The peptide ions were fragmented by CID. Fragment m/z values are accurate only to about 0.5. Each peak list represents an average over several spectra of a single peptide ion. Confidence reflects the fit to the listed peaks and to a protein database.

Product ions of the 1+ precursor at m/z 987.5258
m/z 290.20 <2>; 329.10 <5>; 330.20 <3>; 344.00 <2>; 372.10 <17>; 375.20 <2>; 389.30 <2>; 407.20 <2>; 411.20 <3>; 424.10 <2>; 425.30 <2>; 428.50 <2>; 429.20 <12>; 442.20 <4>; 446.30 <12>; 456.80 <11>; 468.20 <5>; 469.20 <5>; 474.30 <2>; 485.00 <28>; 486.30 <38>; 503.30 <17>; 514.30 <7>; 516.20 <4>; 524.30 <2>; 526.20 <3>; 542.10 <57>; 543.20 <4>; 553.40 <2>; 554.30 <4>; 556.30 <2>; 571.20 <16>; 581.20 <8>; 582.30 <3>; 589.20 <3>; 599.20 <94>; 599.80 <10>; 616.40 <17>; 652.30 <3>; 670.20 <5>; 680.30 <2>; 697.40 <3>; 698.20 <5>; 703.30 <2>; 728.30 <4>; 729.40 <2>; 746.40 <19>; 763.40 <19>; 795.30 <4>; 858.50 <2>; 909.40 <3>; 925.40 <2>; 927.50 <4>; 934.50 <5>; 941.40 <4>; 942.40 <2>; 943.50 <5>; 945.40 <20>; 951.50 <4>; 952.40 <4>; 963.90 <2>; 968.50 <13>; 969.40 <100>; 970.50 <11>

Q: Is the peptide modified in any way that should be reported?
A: Modified: yes (cyclisation to pyroglutamate on Q1).

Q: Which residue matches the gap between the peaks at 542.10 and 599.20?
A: The interval measures 57.10 and matches glycine (G), residue mass 57.02.

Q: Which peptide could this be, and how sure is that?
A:
1. Q(pyro)IFLGGVDR, almost certain

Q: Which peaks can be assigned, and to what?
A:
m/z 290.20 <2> n/a; 329.10 <5> n/a; 330.20 <3> n/a; 344.00 <2> n/a; 372.10 <17> b(3) or y(3)-NH3; 375.20 <2> n/a; 389.30 <2> n/a; 407.20 <2> n/a; 411.20 <3> n/a; 424.10 <2> n/a; 425.30 <2> n/a; 428.50 <2> n/a; 429.20 <12> y(4)-NH3; 442.20 <4> n/a; 446.30 <12> y(4); 456.80 <11> n/a; 468.20 <5> n/a; 469.20 <5> n/a; 474.30 <2> n/a; 485.00 <28> b(4) or y(5)-H2O; 486.30 <38> y(5)-NH3; 503.30 <17> y(5); 514.30 <7> n/a; 516.20 <4> n/a; 524.30 <2> n/a; 526.20 <3> n/a; 542.10 <57> b(5); 543.20 <4> b(5) 13C; 553.40 <2> n/a; 554.30 <4> n/a; 556.30 <2> n/a; 571.20 <16> a(6); 581.20 <8> n/a; 582.30 <3> n/a; 589.20 <3> n/a; 599.20 <94> b(6); 599.80 <10> n/a; 616.40 <17> y(6); 652.30 <3> n/a; 670.20 <5> n/a; 680.30 <2> n/a; 697.40 <3> n/a; 698.20 <5> n/a; 703.30 <2> n/a; 728.30 <4> n/a; 729.40 <2> n/a; 746.40 <19> y(7)-NH3; 763.40 <19> y(7); 795.30 <4> n/a; 858.50 <2> n/a; 909.40 <3> n/a; 925.40 <2> n/a; 927.50 <4> n/a; 934.50 <5> n/a; 941.40 <4> n/a; 942.40 <2> n/a; 943.50 <5> n/a; 945.40 <20> n/a; 951.50 <4> n/a; 952.40 <4> n/a; 963.90 <2> n/a; 968.50 <13> n/a; 969.40 <100> precursor-H2O; 970.50 <11> n/a